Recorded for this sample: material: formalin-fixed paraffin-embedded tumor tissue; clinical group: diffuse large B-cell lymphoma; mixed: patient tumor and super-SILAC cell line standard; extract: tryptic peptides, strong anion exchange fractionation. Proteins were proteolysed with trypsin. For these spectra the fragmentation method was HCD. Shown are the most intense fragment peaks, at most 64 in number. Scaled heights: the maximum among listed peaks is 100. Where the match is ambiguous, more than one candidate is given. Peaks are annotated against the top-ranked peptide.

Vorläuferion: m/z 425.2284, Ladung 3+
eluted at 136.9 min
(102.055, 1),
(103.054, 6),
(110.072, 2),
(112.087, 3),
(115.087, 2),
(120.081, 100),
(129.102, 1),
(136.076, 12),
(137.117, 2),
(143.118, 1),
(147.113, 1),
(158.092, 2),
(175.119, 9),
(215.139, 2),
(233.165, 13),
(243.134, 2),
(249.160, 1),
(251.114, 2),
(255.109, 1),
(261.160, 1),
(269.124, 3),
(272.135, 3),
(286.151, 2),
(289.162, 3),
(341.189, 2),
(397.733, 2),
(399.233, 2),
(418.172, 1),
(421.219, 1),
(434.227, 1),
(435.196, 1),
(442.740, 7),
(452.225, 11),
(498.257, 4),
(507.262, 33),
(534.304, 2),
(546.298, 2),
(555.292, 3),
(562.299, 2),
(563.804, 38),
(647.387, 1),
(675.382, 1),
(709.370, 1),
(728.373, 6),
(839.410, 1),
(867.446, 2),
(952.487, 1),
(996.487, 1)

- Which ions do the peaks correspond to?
  175.119 -> y1, 289.162 -> y2, 452.225 -> y3, 728.373 -> y5, 442.740 -> y6^2+, 507.262 -> y7^2+, 563.804 -> y8^2+, 261.160 -> b2, 546.298 -> b4, 709.370 -> b5, 158.092 -> y1-17, 272.135 -> y2-17, 435.196 -> y3-17, 867.446 -> y6-17, 434.227 -> y6-17^2+, 996.487 -> y7-17, 498.257 -> y7-18^2+, 555.292 -> y8-17^2+, 233.165 -> a2, 215.139 -> int LE-28, 243.134 -> int LE, 286.151 -> int ER, 399.233 -> int LER, 562.299 -> int LERY, 102.055 -> immonium E, 112.087 -> immonium R-17, 120.081 -> immonium F, 136.076 -> immonium Y

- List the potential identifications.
  FLERYIYNR, probability 0.99

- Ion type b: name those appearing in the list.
  b2, b4 and b5.

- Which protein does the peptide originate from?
  HLA class II histocompatibility antigen, DP beta 1 chain (HLA-DPB1, P04440), residues 53 to 61.

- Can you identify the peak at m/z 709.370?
  m/z 709.370 is identified as b5, representing the first 5 residues (FLERY), charge 1+.

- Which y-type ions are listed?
  y1, y2, y3, y5, y6, y7 and y8.